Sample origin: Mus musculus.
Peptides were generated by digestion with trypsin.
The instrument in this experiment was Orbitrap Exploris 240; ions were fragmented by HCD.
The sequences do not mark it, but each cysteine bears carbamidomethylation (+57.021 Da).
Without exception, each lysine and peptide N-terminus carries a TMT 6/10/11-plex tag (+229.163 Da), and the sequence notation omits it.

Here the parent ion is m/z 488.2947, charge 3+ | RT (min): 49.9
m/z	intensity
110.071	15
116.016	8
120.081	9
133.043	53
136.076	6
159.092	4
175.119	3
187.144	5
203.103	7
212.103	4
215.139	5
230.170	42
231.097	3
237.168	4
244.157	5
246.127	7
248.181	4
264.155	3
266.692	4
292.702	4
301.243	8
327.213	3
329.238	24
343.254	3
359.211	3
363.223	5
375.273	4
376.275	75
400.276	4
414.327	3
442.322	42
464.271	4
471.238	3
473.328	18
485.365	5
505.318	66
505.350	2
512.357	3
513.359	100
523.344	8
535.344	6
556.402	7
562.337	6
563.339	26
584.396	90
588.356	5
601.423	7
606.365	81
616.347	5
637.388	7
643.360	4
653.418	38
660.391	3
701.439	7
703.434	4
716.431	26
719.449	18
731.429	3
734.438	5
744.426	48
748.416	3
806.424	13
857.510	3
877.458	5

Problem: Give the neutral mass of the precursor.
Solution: Using (m/z − 1.00728) × 3, the mass is 1461.862 Da.

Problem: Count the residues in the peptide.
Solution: 9 residues long.

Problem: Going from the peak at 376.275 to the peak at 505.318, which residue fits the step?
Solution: That is a gap of 129.043, so it matches glutamate (E) (residue mass 129.043).

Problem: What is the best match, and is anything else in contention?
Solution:
- VLAACLTEK [firm]

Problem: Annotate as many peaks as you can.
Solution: 513.36 -> b_3; 584.40 -> b_4; 606.37 -> y_3; 376.28 -> y_1; 505.32 -> y_2; 133.04 -> imm C(cam); 744.43 -> b_5; 442.32 -> b_2; 230.17 -> intact tag; 716.43 -> a_5; 329.24 -> b_1; 719.45 -> y_4; 301.24 -> a_1; 203.10 -> internal TE-CO; 556.40 -> a_4; 701.44 -> y_4-H2O; 187.14 -> internal LT-CO; 485.37 -> a_3; 588.36 -> y_3-H2O; 215.14 -> internal LT; 244.16 -> y_2-H2O²⁺; 857.51 -> b_6; 414.33 -> a_2; 231.10 -> internal TE
Likely interfering peptide: IGYPAPNFK, charge 3, m/z 488.96; its peaks: 400.28 -> b_2; 523.34 -> y_2; 563.34 -> b_3; 637.39 -> y_3; 660.39 -> b_4; 731.43 -> b_5; 734.44 -> y_4